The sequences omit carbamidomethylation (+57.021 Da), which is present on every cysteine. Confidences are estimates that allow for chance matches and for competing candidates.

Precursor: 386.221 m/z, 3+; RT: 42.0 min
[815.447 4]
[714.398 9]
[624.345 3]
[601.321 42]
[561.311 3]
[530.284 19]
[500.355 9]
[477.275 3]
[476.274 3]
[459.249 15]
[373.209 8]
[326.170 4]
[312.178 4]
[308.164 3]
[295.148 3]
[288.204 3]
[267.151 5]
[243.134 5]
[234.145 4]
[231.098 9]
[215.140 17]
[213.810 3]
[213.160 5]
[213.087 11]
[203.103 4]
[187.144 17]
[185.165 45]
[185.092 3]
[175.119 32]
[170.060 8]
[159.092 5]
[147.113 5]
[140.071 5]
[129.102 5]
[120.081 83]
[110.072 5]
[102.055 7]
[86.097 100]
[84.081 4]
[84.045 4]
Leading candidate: VIETIAAFHR [0.50] or VLETIAAFHR [0.50]
These differ only by I and L, which have the same mass.
Observed mass: 1155.641 Da
Annotation, assuming the first:
| m/z | ion |
|---|---|
| 84.045 | imm. E-18 |
| 86.097 | imm. L/I |
| 102.055 | imm. E |
| 110.072 | imm. H |
| 120.081 | imm. F |
| 175.119 | y1 |
| 185.165 | a2 |
| 187.144 | int. TI-28 |
| 203.103 | int. ET-28 |
| 213.087 | int. ET-18 |
| 213.160 | b2 |
| 215.140 | int. TI |
| 231.098 | int. ET |
| 243.134 | int. IE |
| 295.148 | y2-17 |
| 312.178 | y2 |
| 459.249 | y3 |
| 530.284 | y4 |
| 601.321 | y5 |
| 714.398 | y6 |
| 815.447 | y7 |

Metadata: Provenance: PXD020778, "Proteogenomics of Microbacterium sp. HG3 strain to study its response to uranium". This one is from Microbacterium sp. The sample: strain: HG3. Protease used: trypsin. The instrument was Q Exactive HF.